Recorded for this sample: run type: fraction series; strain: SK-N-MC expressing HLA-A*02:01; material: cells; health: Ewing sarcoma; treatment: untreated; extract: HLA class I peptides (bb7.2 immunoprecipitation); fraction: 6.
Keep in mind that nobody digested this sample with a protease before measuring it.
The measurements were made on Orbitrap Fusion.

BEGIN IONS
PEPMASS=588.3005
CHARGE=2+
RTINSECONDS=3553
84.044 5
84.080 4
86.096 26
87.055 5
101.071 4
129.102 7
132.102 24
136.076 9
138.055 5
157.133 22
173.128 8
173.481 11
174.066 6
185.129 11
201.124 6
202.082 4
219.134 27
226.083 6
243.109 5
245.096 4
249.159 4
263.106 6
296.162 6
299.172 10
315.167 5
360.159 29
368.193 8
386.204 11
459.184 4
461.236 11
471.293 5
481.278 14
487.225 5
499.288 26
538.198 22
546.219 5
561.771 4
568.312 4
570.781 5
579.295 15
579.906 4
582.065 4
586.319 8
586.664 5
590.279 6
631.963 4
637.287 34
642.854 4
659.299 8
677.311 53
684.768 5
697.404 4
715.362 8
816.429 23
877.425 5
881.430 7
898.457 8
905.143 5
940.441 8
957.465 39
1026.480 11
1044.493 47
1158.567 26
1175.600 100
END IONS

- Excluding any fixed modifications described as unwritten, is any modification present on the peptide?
  Nope.

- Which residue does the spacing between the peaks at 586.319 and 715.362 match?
  The difference is 129.043, which corresponds to glutamate (E), residue mass 129.043.

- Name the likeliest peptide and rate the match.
  ALNSLSENQSL
Match probability: 99%
Competing matches: none

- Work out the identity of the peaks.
  y(6) (677.311) | b(10) (1044.493) | b(9) (957.465) | y(2) (219.134) | immonium L/I (86.096) | b(5) (499.288) | y(1) (132.102) | a(2) (157.133) | prec-H2O(2+) (579.295) | b(5)-H2O (481.278) | y(4) (461.236) | b(2) (185.129) | b(10)-H2O (1026.480) | b(4) (386.204) | b(3) (299.172) | b(4)-H2O (368.193) | b(6) (586.319) | y(6)-H2O (659.299) | b(9)-NH3 (940.441) | b(7) (715.362) | y(5) (590.279) | y(2)-H2O (201.124) | a(5) (471.293) | int. NQ (243.109) | y(8) (877.425) | immonium N (87.055) | int. LNS (315.167) | immonium E-H2O (84.044) | immonium Q (101.071) | int. NS (202.082) | b(6)-H2O (568.312) | int. SENQ (459.184)

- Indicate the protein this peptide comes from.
  Sarcoplasmic/endoplasmic reticulum calcium ATPase 1 (ATP2A1, O14983), residues 912 to 922; the same sequence is also encoded elsewhere (other genes: 1).